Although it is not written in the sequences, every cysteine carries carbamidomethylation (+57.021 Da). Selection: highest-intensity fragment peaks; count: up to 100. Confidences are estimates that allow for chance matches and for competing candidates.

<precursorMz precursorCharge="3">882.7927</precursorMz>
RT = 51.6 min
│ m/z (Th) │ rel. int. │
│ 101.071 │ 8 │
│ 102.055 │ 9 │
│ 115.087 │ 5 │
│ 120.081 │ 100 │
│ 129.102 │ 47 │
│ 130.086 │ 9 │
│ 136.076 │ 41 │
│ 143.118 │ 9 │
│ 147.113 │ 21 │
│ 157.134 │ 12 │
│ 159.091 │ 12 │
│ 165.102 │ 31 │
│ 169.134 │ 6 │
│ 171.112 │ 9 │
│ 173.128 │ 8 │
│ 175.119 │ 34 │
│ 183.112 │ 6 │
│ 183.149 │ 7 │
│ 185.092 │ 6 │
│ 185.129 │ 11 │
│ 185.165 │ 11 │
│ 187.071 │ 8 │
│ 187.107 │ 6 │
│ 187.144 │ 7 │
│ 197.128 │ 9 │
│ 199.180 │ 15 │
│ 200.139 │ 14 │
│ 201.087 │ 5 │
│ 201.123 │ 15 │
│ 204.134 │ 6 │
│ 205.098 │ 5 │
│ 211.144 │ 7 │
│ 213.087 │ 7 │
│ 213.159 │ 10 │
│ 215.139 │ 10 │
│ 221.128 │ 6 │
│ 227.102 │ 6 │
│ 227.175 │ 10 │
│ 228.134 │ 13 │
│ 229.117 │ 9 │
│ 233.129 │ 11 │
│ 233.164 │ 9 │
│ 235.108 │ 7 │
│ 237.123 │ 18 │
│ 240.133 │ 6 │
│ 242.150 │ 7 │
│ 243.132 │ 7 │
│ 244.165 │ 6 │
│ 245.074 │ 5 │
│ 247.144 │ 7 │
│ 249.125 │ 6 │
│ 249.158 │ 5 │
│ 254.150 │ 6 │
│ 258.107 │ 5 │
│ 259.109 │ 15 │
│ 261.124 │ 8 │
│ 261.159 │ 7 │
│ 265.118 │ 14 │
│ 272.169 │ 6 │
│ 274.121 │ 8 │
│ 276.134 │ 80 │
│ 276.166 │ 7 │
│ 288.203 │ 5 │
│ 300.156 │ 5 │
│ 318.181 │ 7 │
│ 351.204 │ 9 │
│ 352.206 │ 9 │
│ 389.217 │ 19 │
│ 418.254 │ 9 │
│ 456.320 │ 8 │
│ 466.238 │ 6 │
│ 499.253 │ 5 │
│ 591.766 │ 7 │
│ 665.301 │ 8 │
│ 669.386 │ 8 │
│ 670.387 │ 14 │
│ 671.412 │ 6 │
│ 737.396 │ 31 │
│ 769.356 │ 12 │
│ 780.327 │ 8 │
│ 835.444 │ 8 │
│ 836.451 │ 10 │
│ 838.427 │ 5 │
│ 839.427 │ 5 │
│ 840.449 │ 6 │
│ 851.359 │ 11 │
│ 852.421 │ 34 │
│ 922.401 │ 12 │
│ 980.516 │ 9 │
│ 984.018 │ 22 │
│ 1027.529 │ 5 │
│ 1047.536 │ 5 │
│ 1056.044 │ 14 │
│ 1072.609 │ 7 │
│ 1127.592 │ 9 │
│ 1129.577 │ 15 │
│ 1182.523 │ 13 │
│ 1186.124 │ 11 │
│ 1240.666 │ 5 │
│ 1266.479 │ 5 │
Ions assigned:
- 175.12: y(1) +R
- 466.24: y(4) +GFS
- 737.40: y(7) +SAI
- 852.42: y(8) +D
- 980.52: y(9) +K
- 1127.59: y(10) +F
- 1240.67: y(11) +L
- 984.02: y(18)++
- 1027.53: y(19)++ +S
- 1056.04: y(20)++ +G
- 1129.58: y(21)++ +F
- 1186.12: y(22)++ +L
- 276.13: b(2) +FQ
- 389.22: b(3) +L
- 1047.54: y(20)-NH3++
- 259.11: b(2)-NH3
- 242.15: internal AIG
- 318.18: internal LFG
- 499.25: internal PSGQ[Deamidated]K
- 101.07: imm. Q
- 120.08: imm. F
Candidate: FQLFGSPSGQ[Deamidated]KDLLFKDSAIGFSR
Match confidence: 0.90
Other possibilities: none found
Precursor mass error: +2.8 ppm
Cleavages seen: 12 of 23
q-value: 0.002
Taxon: Homo sapiens
Order not shown by the fragments: F1-Q2, P7-L13, S18-I20, G21-S23

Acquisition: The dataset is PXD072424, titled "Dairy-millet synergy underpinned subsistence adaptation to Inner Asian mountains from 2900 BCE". The sample was obtained from Homo sapiens. Sample details: material: dental calculus; extract: EDTA demineralization, FASP tryptic digest. Cleavage enzyme: trypsin. The instrument was Q Exactive HF.